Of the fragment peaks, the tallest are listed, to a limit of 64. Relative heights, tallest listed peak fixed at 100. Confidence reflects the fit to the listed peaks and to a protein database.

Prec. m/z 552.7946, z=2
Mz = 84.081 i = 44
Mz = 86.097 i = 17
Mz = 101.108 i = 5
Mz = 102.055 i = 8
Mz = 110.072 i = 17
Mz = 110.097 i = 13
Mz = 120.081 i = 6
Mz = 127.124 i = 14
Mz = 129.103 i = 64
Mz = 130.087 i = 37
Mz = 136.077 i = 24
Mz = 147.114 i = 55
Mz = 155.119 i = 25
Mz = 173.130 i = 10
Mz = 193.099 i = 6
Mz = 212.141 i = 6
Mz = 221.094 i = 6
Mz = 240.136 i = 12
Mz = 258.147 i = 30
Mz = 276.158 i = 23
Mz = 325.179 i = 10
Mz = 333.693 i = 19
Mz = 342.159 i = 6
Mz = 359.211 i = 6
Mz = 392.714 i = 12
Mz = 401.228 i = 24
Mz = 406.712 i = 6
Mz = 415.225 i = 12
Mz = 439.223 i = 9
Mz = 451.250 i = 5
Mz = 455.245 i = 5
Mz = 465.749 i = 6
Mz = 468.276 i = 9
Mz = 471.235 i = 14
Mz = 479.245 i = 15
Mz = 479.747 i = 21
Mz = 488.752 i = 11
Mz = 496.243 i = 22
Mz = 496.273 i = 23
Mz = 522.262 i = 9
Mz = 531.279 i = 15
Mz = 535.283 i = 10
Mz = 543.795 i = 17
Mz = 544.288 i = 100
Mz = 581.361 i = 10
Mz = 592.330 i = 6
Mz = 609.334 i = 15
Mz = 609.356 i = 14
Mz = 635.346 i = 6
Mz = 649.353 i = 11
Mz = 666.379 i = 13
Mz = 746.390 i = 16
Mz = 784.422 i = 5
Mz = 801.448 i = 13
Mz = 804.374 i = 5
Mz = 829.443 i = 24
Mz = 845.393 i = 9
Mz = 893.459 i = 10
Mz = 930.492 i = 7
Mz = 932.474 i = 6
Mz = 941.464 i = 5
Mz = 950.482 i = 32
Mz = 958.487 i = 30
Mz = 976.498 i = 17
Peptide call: [Delta:H(2)C(2)]-KGFHLGYEK - 0.90
Modifications: an acetaldehyde adduct on the N-terminus | Monoisotopic mass: 1103.5764 Da | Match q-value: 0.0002 | Neutral mass: 1103.575 Da | Order not fixed by the main ion series: none
Matched peaks:
- 544.288: precursor-NH3^2+
- 129.103: y1-H2O
- 147.114: y1
- 84.081: imm(K-NH3)
- 130.087: y1-NH3
- 950.482: y8
- 258.147: y2-H2O
- 958.487: b8
- 155.119: b1
- 136.077: imm(Y)
- 829.443: b7
- 496.273: b4
- 276.158: y2
- 496.243: y4
- 479.747: b8^2+
- 333.693: b6^2+
- 110.072: imm(H)
- 86.097: imm(L/I)
- 543.795: precursor-H2O^2+
- 746.390: y6
- 479.245: b4-NH3
- 609.334: y5
- 471.235: b8-NH3^2+
- 127.124: a1
- 609.356: b5
- 666.379: b6
- 801.448: a7
- 415.225: b7^2+
- 649.353: b6-NH3
- 325.179: b6-NH3^2+
- 581.361: a5
- 893.459: y7
- 439.223: y3
- 468.276: a4
- 102.055: imm(E)
- 930.492: a8
- 221.094: int. GY
- 342.159: int. GFH
- 359.211: b3
- 406.712: b7-NH3^2+
- 592.330: b5-NH3
- 120.081: imm(F)
- 932.474: y8-H2O
- 193.099: int. GY-CO
- 212.141: b2
- 101.108: imm(K)
- 455.245: int. GFHL
- 941.464: b8-NH3

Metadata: Derived from Prevotella intermedia ATCC 25611 = DSM 20706. Experimental condition: strain: ATCC 25611; medium: brain-heart infusion and tryptic soy broth with hemin, vitamin K and cysteine; time: 24 h growth. The protein sample was treated with trypsin for digestion. For these measurements the instrument was Orbitrap Fusion Lumos.